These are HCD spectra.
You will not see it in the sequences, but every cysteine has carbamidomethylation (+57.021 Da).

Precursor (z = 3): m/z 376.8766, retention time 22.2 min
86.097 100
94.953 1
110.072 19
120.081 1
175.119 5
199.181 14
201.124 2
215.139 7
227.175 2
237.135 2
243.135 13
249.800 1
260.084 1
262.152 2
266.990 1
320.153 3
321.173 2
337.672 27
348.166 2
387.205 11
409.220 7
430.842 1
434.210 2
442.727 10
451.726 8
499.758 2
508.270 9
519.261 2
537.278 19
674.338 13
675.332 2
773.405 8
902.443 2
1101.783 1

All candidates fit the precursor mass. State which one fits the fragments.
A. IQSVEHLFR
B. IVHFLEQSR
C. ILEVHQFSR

Answer C: ILEVHQFSR. Matched b and y ions by option: 2 for A, 4 for B and 12 for C.

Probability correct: 99%
Ions assigned: 86.097 imm L/I; 110.072 imm H; 120.081 imm F; 175.119 y1; 199.181 a2; 215.139 int. LE-CO; 227.175 b2; 237.135 int. VH; 243.135 int. LE; 262.152 y2; 337.672 y5++; 387.205 y6++; 409.220 y3; 442.727 y7-H2O++; 451.726 y7++; 499.758 y8-NH3++; 508.270 y8++; 519.261 y4-H2O; 537.278 y4; 674.338 y5; 773.405 y6; 902.443 y7